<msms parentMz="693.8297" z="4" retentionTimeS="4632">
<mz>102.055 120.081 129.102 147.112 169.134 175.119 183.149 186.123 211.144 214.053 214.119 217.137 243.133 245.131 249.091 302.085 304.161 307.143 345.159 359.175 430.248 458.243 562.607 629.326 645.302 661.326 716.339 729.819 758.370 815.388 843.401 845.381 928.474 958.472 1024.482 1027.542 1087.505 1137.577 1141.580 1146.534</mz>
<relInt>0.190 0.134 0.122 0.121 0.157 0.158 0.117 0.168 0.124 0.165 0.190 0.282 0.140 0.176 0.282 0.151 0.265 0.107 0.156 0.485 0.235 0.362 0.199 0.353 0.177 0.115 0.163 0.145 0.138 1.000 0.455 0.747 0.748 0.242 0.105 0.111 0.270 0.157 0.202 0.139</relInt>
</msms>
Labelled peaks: Imm-E 102.055, Imm-F 120.081, y1-18 129.102, y1 147.112, y2 307.143, y14^3+ 562.607, b5 645.302, b6 716.339, y12-17^2+ 729.819, y14^2+ 843.401, b7 845.381, b8 958.472, b9 1087.505, y9 1146.534
Candidate peptides:
  RMLEDAELEPLQSNPHLEESFC[+57.0215]K [fairly confident]
PTMs: carbamidomethylation on C22; Elemental formula: C118H186N32O41S2; Precursor mass error: +0.1 ppm; Neutral mass: 2771.290 Da
Looks chimeric with: IMNVLGEPIDER (2+, m/z 693.36): y1 175.119, b2 245.131, y2 304.161, b3 359.175, b4 458.243, y5 629.326, y6 758.370, y7 815.388, y8 928.474, y9 1027.542, y10 1141.580

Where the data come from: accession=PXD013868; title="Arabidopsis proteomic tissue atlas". The sample was sourced from Arabidopsis thaliana. The sample: strain: Columbia-0; genotype: wild type. For digestion, trypsin was used. For these measurements the instrument was Q Exactive HF and fragmentation was done by HCD.